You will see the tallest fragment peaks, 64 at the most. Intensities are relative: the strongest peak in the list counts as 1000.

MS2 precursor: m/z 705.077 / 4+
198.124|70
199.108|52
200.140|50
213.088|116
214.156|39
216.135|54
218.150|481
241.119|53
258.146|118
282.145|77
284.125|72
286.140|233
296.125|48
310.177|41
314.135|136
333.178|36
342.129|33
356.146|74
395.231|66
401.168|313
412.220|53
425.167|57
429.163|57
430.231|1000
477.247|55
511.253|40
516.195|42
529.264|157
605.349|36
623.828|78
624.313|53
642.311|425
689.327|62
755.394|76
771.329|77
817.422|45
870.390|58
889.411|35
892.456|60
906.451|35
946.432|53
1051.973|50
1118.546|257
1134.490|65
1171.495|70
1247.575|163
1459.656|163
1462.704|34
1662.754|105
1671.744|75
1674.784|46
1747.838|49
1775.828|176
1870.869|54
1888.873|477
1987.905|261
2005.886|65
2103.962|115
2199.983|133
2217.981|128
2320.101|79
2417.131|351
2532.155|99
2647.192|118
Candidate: [Carbamidomethyl]-IDDPTDSKPEDWDKPEHIPDPDAK, 65%; alternatively ID[Carbamidomethyl]DPTDSKPEDWDKPEHIPDPDAK, 5%
Localization is not certain.
Measured neutral mass: 2816.279 Da
Interpreted peaks (first sequence): [(198.124, "int SK-H2O"), (199.108, "int PT"), (200.140, "y2-H2O"), (213.088, "int DP"), (216.135, "int SK"), (218.150, "y2"), (258.146, "a2"), (284.125, "int PDA"), (286.140, "b2"), (296.125, "int DPT-H2O"), (314.135, "int DPT"), (333.178, "y3"), (342.129, "int PED"), (401.168, "b3"), (412.220, "y4-H2O"), (425.167, "int PDPD"), (429.163, "int DDPT"), (430.231, "y4"), (477.247, "int PEHI"), (511.253, "y9 2+"), (529.264, "int PTDSK"), (623.828, "y11 2+"), (642.311, "y6"), (689.327, "int PEHIPD"), (755.394, "y7"), (771.329, "int PEDWDK"), (892.456, "y8"), (1118.546, "y10"), (1870.869, "y16-H2O"), (1888.873, "y16"), (2417.131, "y21"), (2532.155, "y22"), (2647.192, "y23")]

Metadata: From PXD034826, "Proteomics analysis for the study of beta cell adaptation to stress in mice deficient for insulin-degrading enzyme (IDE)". The biological material was derived from Mus musculus. The sample: strain: NOD; material: pancreatic islets. Digestion: trypsin. Source instrument: timsTOF. Fragment m/z values are singly charged equivalents where a charge could be assigned, and as recorded otherwise.